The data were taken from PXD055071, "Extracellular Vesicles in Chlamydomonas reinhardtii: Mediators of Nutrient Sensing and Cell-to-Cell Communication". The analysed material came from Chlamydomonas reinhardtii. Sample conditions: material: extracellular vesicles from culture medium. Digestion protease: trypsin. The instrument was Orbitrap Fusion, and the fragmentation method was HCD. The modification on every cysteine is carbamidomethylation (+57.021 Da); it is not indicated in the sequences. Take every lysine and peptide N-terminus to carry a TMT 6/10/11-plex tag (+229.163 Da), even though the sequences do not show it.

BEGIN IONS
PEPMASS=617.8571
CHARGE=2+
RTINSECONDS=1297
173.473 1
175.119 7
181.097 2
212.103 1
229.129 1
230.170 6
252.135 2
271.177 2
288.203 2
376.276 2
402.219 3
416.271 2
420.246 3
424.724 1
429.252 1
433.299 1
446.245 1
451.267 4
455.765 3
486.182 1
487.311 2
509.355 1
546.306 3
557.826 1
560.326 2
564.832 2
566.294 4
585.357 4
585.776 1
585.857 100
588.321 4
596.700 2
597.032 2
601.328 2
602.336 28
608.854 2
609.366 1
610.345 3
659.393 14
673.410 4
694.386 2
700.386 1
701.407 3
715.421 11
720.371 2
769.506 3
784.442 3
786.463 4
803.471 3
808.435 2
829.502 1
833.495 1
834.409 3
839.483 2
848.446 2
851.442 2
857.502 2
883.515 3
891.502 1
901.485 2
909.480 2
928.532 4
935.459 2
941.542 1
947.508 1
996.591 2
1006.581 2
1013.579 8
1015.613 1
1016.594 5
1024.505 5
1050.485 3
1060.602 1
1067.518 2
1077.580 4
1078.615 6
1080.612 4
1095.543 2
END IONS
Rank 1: GDSVIM[Oxidation]VLR
Certainty: 90%
Modifications: oxidation on M6; Calculated monoisotopic mass: 1233.6954 Da; Precursor mass error: +3.4 ppm; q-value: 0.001; From protein: Small nuclear ribonucleoprotein Sm D2 (CHLRE_10g453450v5, A8I074); Organism: Chlamydomonas reinhardtii; Precursor neutral mass: 1233.700 Da
Fragment assignments: {"precursor-CH4SO++": 585.86, "y1+": 175.12, "intact tag": 230.17, "a5+": 673.41, "b4+": 588.32, "b5+": 701.41, "b6-CH4SO+": 784.44, "b7-CH4SO+": 883.52, "b2+": 402.22, "b6+": 848.45, "a4+": 560.33, "b8-CH4SO+": 996.59, "precursor-H2O++": 608.85, "y2+": 288.20, "y2-NH3+": 271.18, "b7+": 947.51, "b8+": 1060.60, "y7+": 833.50}